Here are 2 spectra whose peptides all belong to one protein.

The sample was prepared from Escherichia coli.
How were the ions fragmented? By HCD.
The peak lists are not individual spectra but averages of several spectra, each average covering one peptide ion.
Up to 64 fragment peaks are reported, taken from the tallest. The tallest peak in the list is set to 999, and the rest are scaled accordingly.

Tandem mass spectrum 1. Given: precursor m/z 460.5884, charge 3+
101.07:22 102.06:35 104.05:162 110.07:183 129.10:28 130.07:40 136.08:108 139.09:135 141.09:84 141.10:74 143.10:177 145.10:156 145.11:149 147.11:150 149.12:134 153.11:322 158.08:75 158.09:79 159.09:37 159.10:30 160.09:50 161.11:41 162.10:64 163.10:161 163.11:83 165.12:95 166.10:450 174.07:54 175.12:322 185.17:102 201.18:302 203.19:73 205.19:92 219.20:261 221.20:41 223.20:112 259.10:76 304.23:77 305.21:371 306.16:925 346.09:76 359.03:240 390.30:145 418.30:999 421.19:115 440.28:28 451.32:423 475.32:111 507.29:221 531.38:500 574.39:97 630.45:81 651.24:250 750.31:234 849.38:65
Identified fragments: 175.12 y1 +R | 306.16 y2 +M | 421.19 y3 +D | 651.24 y5 +DD | 750.31 y6 +V | 849.38 y7 +V | 418.30 b1 +(itraq8)-I | 531.38 b2 +L | 630.45 b3 +V | 158.09 y1-17 | 390.30 a1 | 346.09 internal DDD | 104.05 immonium M | 305.21 intact tag
Proposed sequence: (itraq8)-ILVVDDDMR - 0.99

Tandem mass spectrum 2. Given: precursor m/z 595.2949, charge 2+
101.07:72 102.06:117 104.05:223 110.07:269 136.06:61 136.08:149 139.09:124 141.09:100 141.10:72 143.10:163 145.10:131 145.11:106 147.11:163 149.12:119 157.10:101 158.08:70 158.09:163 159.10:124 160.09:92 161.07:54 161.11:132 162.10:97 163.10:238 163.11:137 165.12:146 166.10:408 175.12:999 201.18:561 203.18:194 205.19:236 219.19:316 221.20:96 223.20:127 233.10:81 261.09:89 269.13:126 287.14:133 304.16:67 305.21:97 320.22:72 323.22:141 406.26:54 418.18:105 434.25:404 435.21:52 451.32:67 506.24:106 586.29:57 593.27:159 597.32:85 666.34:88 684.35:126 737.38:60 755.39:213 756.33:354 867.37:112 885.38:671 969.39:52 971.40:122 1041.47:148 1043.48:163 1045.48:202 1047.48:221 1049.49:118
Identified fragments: 175.12 y1 +R | 304.16 y2 +E | 435.21 y3 +M | 506.24 y4 +A | 593.27 y5 +S | 756.33 y6 +Y | 434.25 b1 +(itraq8)-E | 597.32 b2 +Y | 684.35 b3 +S | 755.39 b4 +A | 158.09 y1-17 | 287.14 y2-17 | 418.18 y3-17 | 666.34 b3-18 | 737.38 b4-18 | 406.26 a1 | 586.29 prec-18^2 | 102.06 immonium E | 104.05 immonium M | 136.08 immonium Y | 305.21 intact tag
Proposed sequence: (itraq8)-EYSAMER - 0.99

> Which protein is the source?
DNA-binding dual transcriptional regulator OmpR (ompR, P0AA16).

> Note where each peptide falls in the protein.
ILVVDDDMR (7-15), EYSAMER (193-199).

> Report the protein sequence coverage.
16 of the 239 residues, or 7%.